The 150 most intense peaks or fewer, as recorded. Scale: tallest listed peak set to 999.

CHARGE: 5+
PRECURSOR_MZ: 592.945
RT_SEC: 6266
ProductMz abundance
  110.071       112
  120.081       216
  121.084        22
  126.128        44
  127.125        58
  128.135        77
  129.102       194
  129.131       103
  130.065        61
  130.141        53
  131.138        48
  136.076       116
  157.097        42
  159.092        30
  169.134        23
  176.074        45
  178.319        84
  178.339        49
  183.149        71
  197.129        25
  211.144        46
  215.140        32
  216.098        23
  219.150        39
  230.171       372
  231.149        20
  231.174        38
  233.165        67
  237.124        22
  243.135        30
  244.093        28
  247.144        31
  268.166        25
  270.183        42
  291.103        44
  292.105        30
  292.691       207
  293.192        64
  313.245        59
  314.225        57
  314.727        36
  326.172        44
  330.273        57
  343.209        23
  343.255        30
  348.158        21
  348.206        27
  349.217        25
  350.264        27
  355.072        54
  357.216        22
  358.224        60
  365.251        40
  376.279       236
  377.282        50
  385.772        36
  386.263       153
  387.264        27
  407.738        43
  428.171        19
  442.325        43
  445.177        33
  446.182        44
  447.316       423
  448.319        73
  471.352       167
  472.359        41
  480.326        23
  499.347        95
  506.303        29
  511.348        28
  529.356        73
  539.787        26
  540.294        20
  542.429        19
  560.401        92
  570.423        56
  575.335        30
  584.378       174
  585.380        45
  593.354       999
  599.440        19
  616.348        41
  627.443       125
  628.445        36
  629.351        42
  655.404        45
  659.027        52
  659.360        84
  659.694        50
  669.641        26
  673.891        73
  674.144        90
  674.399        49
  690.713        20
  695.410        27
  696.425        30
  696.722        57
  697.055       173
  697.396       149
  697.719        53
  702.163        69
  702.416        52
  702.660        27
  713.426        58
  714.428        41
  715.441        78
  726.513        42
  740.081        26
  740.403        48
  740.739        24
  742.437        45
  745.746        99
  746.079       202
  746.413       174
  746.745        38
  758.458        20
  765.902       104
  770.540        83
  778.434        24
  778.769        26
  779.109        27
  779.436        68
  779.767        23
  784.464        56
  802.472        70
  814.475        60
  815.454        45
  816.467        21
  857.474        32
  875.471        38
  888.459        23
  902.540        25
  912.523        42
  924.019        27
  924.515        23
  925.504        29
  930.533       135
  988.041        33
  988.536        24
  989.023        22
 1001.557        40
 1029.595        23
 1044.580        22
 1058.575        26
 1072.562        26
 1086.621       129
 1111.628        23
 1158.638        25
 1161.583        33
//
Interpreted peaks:
mz,ion
376.279,y1
447.316,y2
584.378,y3
292.691,y3^2
713.426,y4
357.216,y4^2
814.475,y5
407.738,y5^2
539.787,y7^2
988.041,y15^2
659.027,y15^3
1044.580,y16^2
696.722,y16^3
745.746,y17^3
157.097,b2
270.183,b3
627.443,b4
314.225,b4^2
726.513,b5
695.410,y4-18
348.206,y4-18^2
857.474,y13-18^2
1158.638,y18-18^2
570.423,internal VLK[TMT6plex]
110.071,imm. H
120.081,imm. F
136.076,imm. Y
230.171,tag ion
126.128,tag reporter
127.125,tag reporter
128.135,tag reporter
129.131,tag reporter
130.141,tag reporter
131.138,tag reporter
121.084,imm. F+i
231.174,tag ion+i
293.192,y3^2+i
314.727,b4^2+i
377.282,y1+i
448.319,y2+i
540.294,y7^2+i
585.380,y3+i
628.445,b4+i
659.360,y15^3+i
659.694,y15^3+2i
714.428,y4+i
746.079,y17^3+i
746.413,y17^3+2i
746.745,y17^3+3i
988.536,y15^2+i
Possible identities:
1) GVLK[TMT6plex]VFLENVIRDAVTYTEHAK[TMT6plex] (0.99)
Intensity explained: 42%; Bonds covered: 12 of 21; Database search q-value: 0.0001; Source protein: Histone H4 (H4C1, P62805); Residues: 57-78; Taxon: Homo sapiens

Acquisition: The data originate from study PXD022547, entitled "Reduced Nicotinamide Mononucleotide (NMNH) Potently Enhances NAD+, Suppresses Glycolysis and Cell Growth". The origin of the sample is Homo sapiens. Experimental condition: material: cultured cells. Enzymatic digestion was performed using trypsin. Instrument used: Orbitrap Fusion Lumos. Fragmentation used: HCD.